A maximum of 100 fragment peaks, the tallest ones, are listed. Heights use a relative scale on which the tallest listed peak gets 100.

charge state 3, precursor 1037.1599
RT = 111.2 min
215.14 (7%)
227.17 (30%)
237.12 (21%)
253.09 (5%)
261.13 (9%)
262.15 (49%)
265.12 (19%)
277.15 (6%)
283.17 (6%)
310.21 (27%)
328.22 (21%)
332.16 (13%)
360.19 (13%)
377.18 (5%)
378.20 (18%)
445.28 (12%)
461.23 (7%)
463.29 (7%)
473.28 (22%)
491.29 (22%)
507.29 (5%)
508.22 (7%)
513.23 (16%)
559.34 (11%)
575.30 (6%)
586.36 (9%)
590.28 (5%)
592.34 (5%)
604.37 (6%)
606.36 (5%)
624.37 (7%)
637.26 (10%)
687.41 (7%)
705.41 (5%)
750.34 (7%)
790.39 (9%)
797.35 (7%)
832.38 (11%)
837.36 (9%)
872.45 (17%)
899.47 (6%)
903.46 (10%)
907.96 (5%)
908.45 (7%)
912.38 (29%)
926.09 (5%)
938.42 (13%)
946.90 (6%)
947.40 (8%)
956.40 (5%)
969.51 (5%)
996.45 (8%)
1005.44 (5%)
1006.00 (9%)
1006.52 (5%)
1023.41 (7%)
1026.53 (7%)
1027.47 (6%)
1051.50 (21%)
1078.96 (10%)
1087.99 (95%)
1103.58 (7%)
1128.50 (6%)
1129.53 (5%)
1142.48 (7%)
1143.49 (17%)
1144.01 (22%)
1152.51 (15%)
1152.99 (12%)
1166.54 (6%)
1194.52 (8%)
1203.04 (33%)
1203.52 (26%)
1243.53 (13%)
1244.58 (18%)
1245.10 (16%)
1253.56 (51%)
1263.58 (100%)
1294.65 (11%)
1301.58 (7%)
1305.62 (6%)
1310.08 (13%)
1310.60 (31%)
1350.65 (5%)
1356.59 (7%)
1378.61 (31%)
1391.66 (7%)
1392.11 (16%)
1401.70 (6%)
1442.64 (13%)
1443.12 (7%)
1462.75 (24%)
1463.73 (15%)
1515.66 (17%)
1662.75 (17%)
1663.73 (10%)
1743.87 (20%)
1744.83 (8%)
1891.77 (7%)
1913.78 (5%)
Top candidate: LLTYLTTEPSVNDFHDPDITSIEMDSR
Reliability: high, 99%
Mods: none | Calculated monoisotopic mass: 3108.4598 Da | Error: -0.6 ppm | Explained intensity: 60% | Species: Bacillus atrophaeus | Precursor neutral mass: 3108.458 Da | Order taken from the database: P9-D13, S26-R27
Annotated peaks: y11 at 1263.58; y19++ at 1087.99; y22++ at 1253.56; y2 at 262.15; y21++ at 1203.04; y12 at 1378.61; b2 at 227.17; b3-H2O at 310.21; b4-H2O at 473.28; y20-NH3++ at 1144.01; b4 at 491.29; b3 at 328.22; TY-CO internal at 237.12; y9 at 1051.50; TY internal at 265.12; LTY internal at 378.20; y22-H2O++ at 1244.58; y13 at 1515.66; y14 at 1662.75; y20-H2O++ at 1143.49; PSVND internal at 513.23; y20++ at 1152.51; LTY-H2O internal at 360.19; y23++ at 1310.08; y8 at 938.42; y5 at 637.26; y19-H2O++ at 1078.96; y7 at 837.36; b5-H2O at 586.36; y21-NH3++ at 1194.52; a4 at 463.29; y6 at 750.34; y23-NH3++ at 1301.58; LT internal at 215.14; b6-H2O at 687.41; y4 at 508.22; YL internal at 277.15; b5 at 604.37; y10 at 1166.54; HD internal at 253.09; y3 at 377.18; b6 at 705.41

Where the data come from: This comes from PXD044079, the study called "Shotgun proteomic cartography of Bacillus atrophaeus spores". The origin of the sample is Bacillus atrophaeus ATCC 9372. Sample details: strain: ATCC 9372; material: spores; extract: SDS-PAGE single band, trypsin digest. The peptides result from digestion with trypsin. Analysis was carried out on Q Exactive HF.